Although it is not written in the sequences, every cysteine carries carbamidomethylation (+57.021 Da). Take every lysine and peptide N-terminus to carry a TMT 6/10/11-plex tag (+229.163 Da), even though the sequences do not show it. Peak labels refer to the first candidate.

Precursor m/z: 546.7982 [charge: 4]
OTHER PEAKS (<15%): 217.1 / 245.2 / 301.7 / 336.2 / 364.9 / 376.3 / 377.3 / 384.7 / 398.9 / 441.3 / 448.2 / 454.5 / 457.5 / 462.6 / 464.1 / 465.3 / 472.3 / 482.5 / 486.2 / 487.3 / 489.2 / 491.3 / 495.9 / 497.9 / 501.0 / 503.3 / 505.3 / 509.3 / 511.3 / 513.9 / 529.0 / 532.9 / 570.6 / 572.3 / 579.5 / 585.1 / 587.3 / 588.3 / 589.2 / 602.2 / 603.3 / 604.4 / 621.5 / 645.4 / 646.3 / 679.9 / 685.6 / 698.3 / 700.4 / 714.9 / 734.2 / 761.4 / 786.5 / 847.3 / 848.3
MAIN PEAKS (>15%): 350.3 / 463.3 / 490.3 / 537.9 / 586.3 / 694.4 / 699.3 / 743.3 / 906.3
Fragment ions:
m/z 694.4: y11-H3PO4^2+ or y10^2+
m/z 699.3: b5
m/z 743.3: y11^2+ or b13-H3PO4^2+
m/z 586.3: b4
m/z 350.3: b5^2+
m/z 457.5: y6^2+
m/z 376.3: y1
m/z 301.7: y3^2+
m/z 513.9: b8-H2O^2+
m/z 700.4: b5 M+1
m/z 572.3: y9-H3PO4^2+
m/z 587.3: b4 M+1
m/z 679.9: b11^2+
m/z 602.2: y3
Call: SLGVLPFTLNSGS(ph)PEK (confidence 0.98)
Calculated mass: 2183.1645 Da | Mass error: -0.4 ppm | Matched intensity: 35% | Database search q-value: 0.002 | Species: Homo sapiens | Precursor neutral mass: 2183.164 Da | Residues the ladder does not order: S1-V4, P6-N10, G12-S13, P14-E15

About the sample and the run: The sample originates from Homo sapiens. Nuclear/cytosolic fractionation; LysC/trypsin digestion, TMT labelling and pooling, Fe-NTA phosphopeptide enrichment, high-pH reversed-phase fractionation (6 fractions); nanoLC on Accucore150 C18, Orbitrap Fusion Lumos, SPS-MS3 TMT. Protease: trypsin. Note that the data were acquired on Orbitrap Fusion Lumos with CID fragmentation. The fragment scans are low resolution (about ±0.5 m/z).